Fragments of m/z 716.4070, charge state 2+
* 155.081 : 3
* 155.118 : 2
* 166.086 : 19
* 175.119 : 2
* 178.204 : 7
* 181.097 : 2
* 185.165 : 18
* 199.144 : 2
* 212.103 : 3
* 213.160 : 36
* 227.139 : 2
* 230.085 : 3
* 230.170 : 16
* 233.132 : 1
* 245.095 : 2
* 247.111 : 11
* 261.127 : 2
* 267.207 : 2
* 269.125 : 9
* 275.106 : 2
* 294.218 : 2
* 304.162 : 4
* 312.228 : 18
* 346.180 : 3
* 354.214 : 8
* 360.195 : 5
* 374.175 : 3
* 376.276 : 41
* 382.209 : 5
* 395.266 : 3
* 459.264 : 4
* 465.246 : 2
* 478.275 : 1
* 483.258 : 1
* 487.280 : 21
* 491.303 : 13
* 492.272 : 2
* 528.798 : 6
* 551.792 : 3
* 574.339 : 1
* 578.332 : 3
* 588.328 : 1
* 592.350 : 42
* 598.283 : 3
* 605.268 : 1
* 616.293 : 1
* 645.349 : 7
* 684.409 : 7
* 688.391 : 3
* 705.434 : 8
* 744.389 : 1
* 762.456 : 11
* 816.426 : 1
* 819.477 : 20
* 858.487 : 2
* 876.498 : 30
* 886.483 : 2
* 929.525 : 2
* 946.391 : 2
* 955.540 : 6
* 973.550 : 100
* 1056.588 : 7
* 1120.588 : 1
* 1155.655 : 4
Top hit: IVVM(ox)PGGGITDK(tmt) 99%
Mods: oxidation on M4 and a TMT 6/10/11-plex tag on K12 | Chemical formula: C60[13C]4H111N14[15N]O19S | Monoisotopic mass: 1430.8006 Da | Mass error: -0.8 ppm | Share of listed intensity explained: 82% | Bond coverage: 10 of 11 | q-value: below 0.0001 | Species: Mus musculus | Precursor neutral mass: 1430.799 Da | Residues the ladder does not order: I1-V2
Ion assignments: 376.276 y1, 491.303 y2, 592.350 y3, 705.434 y4, 762.456 y5, 819.477 y6, 876.498 y7, 973.550 y8, 487.280 y8^2+, 1120.588 y9, 213.160 b2, 312.228 b3, 459.264 b4, 574.339 y3-H2O, 858.487 y7-H2O, 955.540 y8-H2O, 478.275 y8-H2O^2+, 1056.588 y9-CH4SO, 551.792 y9-H2O^2+, 1155.655 y10-CH4SO, 294.218 b3-H2O, 395.266 b4-CH4SO, 185.165 a2, 684.409 precursor-CH4SO^2+, 155.081 PG internal, 199.144 VV internal, 212.103 PGG internal, 245.095 M(ox)P internal, 247.111 VM(ox) internal, 269.125 PGGG internal, 346.180 VVM(ox) internal, 382.209 PGGGI internal, 483.258 PGGGIT internal, 230.170 cleaved tag

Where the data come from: Organism of origin: Mus musculus. Sample details: run type: fraction series; material: liver; genotype: Hlcs floxed; time: 24 h fasted; tmt mix: eGFP-injected control and iCre-injected Hlcs liver knockout; fraction: 14. Enzyme used for proteolysis: trypsin. Acquired on Orbitrap Fusion Lumos with HCD.